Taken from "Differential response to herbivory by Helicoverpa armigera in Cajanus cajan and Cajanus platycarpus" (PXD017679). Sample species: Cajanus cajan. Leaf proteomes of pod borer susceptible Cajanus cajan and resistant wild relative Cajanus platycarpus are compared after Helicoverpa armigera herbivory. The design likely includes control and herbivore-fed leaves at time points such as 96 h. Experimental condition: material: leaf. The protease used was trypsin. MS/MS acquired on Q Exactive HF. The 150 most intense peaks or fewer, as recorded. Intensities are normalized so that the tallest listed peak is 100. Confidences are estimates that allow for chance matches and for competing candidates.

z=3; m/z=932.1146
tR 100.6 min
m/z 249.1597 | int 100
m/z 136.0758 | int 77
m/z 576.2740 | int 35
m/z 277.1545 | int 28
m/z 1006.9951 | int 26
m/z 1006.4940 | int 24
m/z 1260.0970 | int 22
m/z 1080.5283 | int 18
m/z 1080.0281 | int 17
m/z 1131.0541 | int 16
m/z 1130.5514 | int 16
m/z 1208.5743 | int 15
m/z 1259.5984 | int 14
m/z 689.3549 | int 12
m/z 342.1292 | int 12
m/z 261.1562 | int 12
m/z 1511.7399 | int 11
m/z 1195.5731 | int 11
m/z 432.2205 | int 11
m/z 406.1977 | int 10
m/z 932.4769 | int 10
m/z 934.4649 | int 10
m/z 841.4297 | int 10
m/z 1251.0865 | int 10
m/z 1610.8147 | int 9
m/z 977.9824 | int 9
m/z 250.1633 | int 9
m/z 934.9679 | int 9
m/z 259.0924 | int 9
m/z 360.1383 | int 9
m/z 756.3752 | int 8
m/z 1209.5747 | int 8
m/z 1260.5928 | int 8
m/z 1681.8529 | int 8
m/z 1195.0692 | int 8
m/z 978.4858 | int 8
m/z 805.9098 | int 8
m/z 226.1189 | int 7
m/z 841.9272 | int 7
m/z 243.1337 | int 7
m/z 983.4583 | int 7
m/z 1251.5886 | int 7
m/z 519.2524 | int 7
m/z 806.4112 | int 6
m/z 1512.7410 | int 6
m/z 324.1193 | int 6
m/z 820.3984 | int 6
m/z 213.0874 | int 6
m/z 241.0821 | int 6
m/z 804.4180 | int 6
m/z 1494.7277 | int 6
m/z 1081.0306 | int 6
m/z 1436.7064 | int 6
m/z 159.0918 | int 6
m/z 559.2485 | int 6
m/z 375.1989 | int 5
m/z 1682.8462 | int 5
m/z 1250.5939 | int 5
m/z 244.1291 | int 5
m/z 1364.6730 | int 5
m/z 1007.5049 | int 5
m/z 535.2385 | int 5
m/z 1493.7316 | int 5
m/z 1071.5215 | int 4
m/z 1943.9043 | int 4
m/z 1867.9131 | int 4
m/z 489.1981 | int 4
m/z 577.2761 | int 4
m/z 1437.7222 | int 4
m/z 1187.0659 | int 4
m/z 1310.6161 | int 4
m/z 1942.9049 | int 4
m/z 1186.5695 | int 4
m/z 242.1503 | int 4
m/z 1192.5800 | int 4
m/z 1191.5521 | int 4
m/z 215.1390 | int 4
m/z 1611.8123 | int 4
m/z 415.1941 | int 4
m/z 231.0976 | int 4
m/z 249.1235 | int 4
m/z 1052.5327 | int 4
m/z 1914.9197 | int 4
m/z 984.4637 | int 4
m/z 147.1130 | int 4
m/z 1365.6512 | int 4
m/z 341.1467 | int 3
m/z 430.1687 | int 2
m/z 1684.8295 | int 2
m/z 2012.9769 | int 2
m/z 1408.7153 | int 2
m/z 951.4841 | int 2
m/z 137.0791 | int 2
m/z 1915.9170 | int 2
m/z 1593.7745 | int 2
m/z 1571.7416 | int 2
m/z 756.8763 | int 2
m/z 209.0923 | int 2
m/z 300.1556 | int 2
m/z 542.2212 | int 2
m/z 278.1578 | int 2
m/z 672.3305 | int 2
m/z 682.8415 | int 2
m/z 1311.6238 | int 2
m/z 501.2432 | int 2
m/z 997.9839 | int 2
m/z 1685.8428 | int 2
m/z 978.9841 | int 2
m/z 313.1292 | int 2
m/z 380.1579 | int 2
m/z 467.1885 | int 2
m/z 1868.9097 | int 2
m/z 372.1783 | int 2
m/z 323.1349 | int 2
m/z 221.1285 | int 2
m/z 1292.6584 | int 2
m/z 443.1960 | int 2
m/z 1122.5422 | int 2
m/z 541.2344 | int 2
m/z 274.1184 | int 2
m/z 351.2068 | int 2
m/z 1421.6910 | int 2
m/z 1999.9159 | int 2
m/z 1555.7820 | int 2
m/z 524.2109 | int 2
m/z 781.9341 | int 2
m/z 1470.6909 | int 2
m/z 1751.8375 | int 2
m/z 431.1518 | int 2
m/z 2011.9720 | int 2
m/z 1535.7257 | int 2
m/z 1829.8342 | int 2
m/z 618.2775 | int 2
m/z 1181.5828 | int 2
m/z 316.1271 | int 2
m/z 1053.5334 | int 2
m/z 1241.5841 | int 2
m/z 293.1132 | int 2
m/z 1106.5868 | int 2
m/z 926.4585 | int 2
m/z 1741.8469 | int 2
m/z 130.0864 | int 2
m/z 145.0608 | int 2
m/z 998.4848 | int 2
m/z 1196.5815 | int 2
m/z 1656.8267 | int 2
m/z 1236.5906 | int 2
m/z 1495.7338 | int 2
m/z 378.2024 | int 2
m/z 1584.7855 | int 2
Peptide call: YIEETFGSWAVFRPQYMIGSGNNK
Probability correct: 99%
Modified residues: none; Elemental formula: C128H184N32O37S; Share of listed intensity explained: 85%; Cleavages seen: 21 of 23; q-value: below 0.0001; Source protein: NAD-dependent epimerase/dehydratase domain-containing protein (KK1_006846, A0A151U4L8); Residues: 219-242; Organism: Cajanus cajan; Order not fixed by the main ion series: Y1-I2, P14-Q15
Explained peaks:
130.0864: y1-NH3
136.0758: immonium Y
137.0791: immonium Y isotope
145.0608: GS internal
147.1130: y1
159.0918: immonium W
213.0874: ET-H2O internal
215.1390: IE-CO internal
221.1285: TF-CO internal
226.1189: PQ internal
231.0976: ET internal
241.0821: EE-H2O internal
243.1337: IE internal
244.1291: y2-NH3
249.1235: TF internal
249.1597: a2
250.1633: a2 isotope
259.0924: EE internal
261.1562: y2
274.1184: SW internal
277.1545: b2
278.1578: b2 isotope
316.1271: GSGN internal
342.1292: EET-H2O internal
360.1383: EET internal
372.1783: IEE internal
375.1989: y3
378.2024: a3
406.1977: b3
415.1941: y4-NH3
432.2205: y4
501.2432: y5-H2O
519.2524: y5
535.2385: b4
559.2485: y6-NH3
576.2740: y6
577.2761: y6 isotope
618.2775: b5-H2O
672.3305: y7-NH3
682.8415: y12++
689.3549: y7
756.3752: y13++
756.8763: y13++ isotope
805.9098: y14++
806.4112: y14++ isotope
820.3984: y8
841.4297: y15++
841.9272: y15++ isotope
934.4649: y16++
934.9679: y16++ isotope
977.9824: y17++
978.4858: y17++ isotope
978.9841: y17++ 2nd isotope
983.4583: y9
984.4637: y9 isotope
997.9839: y18-NH3++
998.4848: y18-NH3++ isotope
1006.4940: y18++
1006.9951: y18++ isotope
1007.5049: y18++ 2nd isotope
1071.5215: y19-NH3++
1080.0281: y19++
1080.5283: y19++ isotope
1081.0306: y19++ 2nd isotope
1130.5514: y20++
1131.0541: y20++ isotope
1186.5695: y21-NH3++
1187.0659: y21-NH3++ isotope
1191.5521: y11-NH3
1195.0692: y21++
1195.5731: y21++ isotope
1208.5743: y11
1209.5747: y11 isotope
1250.5939: y22-H2O++
1251.0865: y22-NH3++
1251.5886: y22-NH3++ isotope
1259.5984: y22++
1260.0970: y22++ isotope
1260.5928: y22++ 2nd isotope
1364.6730: y12
1493.7316: y13-H2O
1494.7277: y13-NH3
1495.7338: y13-NH3 isotope
1511.7399: y13
1512.7410: y13 isotope
1593.7745: y14-NH3
1610.8147: y14
1611.8123: y14 isotope
1681.8529: y15
1682.8462: y15 isotope
1867.9131: y16
1868.9097: y16 isotope
2011.9720: y18
2012.9769: y18 isotope